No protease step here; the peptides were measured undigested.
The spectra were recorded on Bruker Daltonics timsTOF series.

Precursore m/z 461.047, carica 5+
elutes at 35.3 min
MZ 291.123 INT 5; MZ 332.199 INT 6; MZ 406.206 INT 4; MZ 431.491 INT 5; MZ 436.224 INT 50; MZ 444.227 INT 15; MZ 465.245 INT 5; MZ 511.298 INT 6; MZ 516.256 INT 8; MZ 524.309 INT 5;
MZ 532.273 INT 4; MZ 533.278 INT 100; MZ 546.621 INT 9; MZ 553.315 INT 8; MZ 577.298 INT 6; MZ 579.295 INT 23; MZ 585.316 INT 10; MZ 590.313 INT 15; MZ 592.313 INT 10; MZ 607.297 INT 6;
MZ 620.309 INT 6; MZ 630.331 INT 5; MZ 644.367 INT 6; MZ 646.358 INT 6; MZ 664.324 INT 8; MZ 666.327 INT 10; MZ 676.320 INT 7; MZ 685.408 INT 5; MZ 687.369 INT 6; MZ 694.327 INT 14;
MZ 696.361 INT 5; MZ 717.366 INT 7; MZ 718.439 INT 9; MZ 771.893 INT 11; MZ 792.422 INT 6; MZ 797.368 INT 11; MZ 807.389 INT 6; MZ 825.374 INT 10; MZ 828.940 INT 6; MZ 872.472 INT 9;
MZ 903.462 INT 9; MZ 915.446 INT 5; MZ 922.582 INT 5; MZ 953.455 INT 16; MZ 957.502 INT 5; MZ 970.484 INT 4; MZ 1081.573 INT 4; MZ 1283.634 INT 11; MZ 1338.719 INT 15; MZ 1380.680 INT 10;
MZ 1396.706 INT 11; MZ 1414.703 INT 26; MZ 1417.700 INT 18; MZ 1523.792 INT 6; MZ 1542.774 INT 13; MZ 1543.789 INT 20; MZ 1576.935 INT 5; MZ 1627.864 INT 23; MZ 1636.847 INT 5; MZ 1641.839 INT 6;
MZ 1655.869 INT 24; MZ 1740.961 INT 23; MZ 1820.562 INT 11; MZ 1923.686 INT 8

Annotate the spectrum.
- 436.224: y3 +FNR
- 533.278: y4 +P
- 646.358: y5 +I
- 444.227: b3 +TRW
- 607.297: b4 +Y
- 694.327: b5 +S
- 825.374: b6 +M
- 953.455: b7 +K
- 1081.573: b8 +K
- 1283.634: b10 +TT
- 1414.703: b11 +M
- 1542.774: b12 +K
- 771.893: b12²⁺
- 1655.869: b13 +I
- 590.313: b14³⁺ +I
- 516.256: y4-NH3
- 676.320: b5-H2O
- 532.273: b8-H2O²⁺
- 1396.706: b11-H2O
- 579.295: a4
- 666.327: a5
- 797.368: a6
- 1627.864: a13
- 1543.789: b12+i

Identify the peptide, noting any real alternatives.
TRWYSMKKTTMKIIPFNR
Certainty: 99%

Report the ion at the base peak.
For m/z 533.278, the assignment is y4: the last 4 residues (PFNR), charge 1+.

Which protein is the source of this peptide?
Fibrinogen gamma chain (FGG, P02679), residues 400 to 417.